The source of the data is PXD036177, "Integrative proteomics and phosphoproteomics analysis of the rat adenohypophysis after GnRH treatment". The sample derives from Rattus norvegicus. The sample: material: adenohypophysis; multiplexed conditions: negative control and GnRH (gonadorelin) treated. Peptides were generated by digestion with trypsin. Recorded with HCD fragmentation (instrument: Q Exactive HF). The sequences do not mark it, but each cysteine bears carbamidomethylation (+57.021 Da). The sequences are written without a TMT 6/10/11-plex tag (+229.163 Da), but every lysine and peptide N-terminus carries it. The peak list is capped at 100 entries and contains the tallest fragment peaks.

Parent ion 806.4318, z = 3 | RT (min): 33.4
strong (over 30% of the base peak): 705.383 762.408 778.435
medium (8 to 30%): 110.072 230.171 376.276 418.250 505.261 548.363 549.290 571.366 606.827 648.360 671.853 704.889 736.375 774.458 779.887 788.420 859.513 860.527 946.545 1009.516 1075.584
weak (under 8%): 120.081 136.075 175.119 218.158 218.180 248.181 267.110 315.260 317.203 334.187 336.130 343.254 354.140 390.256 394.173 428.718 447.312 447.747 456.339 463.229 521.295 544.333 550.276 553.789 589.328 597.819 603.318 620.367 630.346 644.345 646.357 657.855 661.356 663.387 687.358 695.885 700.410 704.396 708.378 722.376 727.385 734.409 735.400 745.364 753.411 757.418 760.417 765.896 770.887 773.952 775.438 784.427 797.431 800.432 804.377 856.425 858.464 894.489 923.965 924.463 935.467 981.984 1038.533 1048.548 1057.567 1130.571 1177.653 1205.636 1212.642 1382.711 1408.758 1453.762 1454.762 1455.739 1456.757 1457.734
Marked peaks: 376.276 y1, 447.312 y2, 548.363 y3, 663.387 y4, 859.513 y6, 946.545 y7, 1075.584 y8, 1212.642 y9, 606.827 y9^2+, 1408.758 y11, 704.889 y11^2+, 762.408 y12^2+, 923.965 y15^2+, 343.254 b1, 456.339 b2, 571.366 b3, 700.410 b4, 757.418 b5, 894.489 b6, 447.747 b6^2+, 1009.516 b7, 505.261 b7^2+, 553.789 b8^2+, 1205.636 b9, 603.318 b9^2+, 671.853 b10^2+, 736.375 b11^2+, 779.887 b12^2+, 935.467 b15^2+, 646.357 y4-NH3, 1057.567 y8-H2O, 597.819 y9-H2O^2+, 695.885 y11-H2O^2+, 770.887 b12-H2O^2+, 315.260 a1, 800.432 prec-H2O^3+, 267.110 internal-HE, 334.187 internal-PVH, 336.130 internal-HES-H2O, 354.140 internal-HES, 463.229 internal-PVHE, 110.072 imm H, 230.171 intact tag, 924.463 y15^2+ M+1
Call: LLDEGHDPVHESPVDTAK
Estimated probability: 99%
Chemical formula: C100[13C]8H171N25[15N]2O35 | Theoretical neutral mass: 2416.2640 Da | Intensity explained: 46% | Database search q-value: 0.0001 | Protein: Secretogranin-1 (Chgb, O35314) | Stretches of unproven order: P13-V14